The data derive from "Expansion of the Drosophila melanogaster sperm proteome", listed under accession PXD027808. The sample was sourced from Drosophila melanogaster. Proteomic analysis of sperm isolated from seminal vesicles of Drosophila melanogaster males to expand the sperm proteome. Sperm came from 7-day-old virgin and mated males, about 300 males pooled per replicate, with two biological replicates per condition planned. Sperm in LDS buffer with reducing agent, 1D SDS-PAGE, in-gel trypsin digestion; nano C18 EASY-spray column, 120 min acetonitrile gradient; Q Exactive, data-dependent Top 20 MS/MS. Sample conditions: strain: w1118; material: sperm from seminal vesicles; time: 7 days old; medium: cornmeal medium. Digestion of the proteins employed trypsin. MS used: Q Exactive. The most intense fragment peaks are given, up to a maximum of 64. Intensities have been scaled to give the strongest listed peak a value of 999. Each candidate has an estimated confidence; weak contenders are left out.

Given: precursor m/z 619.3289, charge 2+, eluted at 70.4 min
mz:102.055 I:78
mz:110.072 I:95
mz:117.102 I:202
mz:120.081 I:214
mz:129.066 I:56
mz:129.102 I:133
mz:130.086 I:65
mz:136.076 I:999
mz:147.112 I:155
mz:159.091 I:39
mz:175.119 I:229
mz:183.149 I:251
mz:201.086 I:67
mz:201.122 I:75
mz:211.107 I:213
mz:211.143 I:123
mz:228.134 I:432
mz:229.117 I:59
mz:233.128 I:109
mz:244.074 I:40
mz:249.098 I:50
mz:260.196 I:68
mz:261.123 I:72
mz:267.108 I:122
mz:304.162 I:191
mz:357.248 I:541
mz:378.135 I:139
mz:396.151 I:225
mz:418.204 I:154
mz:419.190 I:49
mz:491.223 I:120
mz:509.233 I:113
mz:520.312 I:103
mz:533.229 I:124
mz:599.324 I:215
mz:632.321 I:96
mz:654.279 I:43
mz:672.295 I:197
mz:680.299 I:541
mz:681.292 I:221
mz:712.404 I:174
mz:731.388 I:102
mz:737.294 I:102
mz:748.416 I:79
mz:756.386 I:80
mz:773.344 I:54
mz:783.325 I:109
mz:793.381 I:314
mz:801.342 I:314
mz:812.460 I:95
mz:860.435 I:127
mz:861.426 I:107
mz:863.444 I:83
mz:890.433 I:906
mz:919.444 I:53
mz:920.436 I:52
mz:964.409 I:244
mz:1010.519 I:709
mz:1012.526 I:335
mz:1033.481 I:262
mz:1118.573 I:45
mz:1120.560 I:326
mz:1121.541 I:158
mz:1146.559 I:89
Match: VQFDDIYPLK
Posterior probability: 99%
Mods: none
Formula: C59H88N12O17
Error: +3.4 ppm
Cleavages seen: 7 of 9
Peak annotations:
mz:102.055 I:78 annotation:?
mz:110.072 I:95 annotation:?
mz:117.102 I:202 annotation:?
mz:120.081 I:214 annotation:imm F
mz:129.066 I:56 annotation:?
mz:129.102 I:133 annotation:y(1)-H2O
mz:130.086 I:65 annotation:y(1)-NH3
mz:136.076 I:999 annotation:imm Y
mz:147.112 I:155 annotation:y(1)
mz:159.091 I:39 annotation:?
mz:175.119 I:229 annotation:?
mz:183.149 I:251 annotation:?
mz:201.086 I:67 annotation:?
mz:201.122 I:75 annotation:?
mz:211.107 I:213 annotation:b(2)-NH3
mz:211.143 I:123 annotation:?
mz:228.134 I:432 annotation:b(2)
mz:229.117 I:59 annotation:?
mz:233.128 I:109 annotation:?
mz:244.074 I:40 annotation:?
mz:249.098 I:50 annotation:?
mz:260.196 I:68 annotation:y(2)
mz:261.123 I:72 annotation:?
mz:267.108 I:122 annotation:?
mz:304.162 I:191 annotation:?
mz:357.248 I:541 annotation:y(3)
mz:378.135 I:139 annotation:?
mz:396.151 I:225 annotation:?
mz:418.204 I:154 annotation:?
mz:419.190 I:49 annotation:?
mz:491.223 I:120 annotation:?
mz:509.233 I:113 annotation:?
mz:520.312 I:103 annotation:y(4)
mz:533.229 I:124 annotation:?
mz:599.324 I:215 annotation:?
mz:632.321 I:96 annotation:?
mz:654.279 I:43 annotation:?
mz:672.295 I:197 annotation:?
mz:680.299 I:541 annotation:?
mz:681.292 I:221 annotation:?
mz:712.404 I:174 annotation:?
mz:731.388 I:102 annotation:y(6)-NH3
mz:737.294 I:102 annotation:?
mz:748.416 I:79 annotation:y(6)
mz:756.386 I:80 annotation:?
mz:773.344 I:54 annotation:?
mz:783.325 I:109 annotation:?
mz:793.381 I:314 annotation:?
mz:801.342 I:314 annotation:?
mz:812.460 I:95 annotation:?
mz:860.435 I:127 annotation:?
mz:861.426 I:107 annotation:?
mz:863.444 I:83 annotation:y(7)
mz:890.433 I:906 annotation:?
mz:919.444 I:53 annotation:?
mz:920.436 I:52 annotation:?
mz:964.409 I:244 annotation:?
mz:1010.519 I:709 annotation:y(8)
mz:1012.526 I:335 annotation:?
mz:1033.481 I:262 annotation:?
mz:1118.573 I:45 annotation:?
mz:1120.560 I:326 annotation:y(9)-H2O
mz:1121.541 I:158 annotation:y(9)-NH3
mz:1146.559 I:89 annotation:?
Another precursor seems to contribute: EHELYEYPLFDNER, 3+, precursor 618.62. Ions: 175.119 y(1), 267.108 b(2), 304.162 y(2), 396.151 b(3), 418.204 y(3), 509.233 b(4), 533.229 y(4), 672.295 b(5), 680.299 y(5), 793.381 y(6), 801.342 b(6), 890.433 y(7)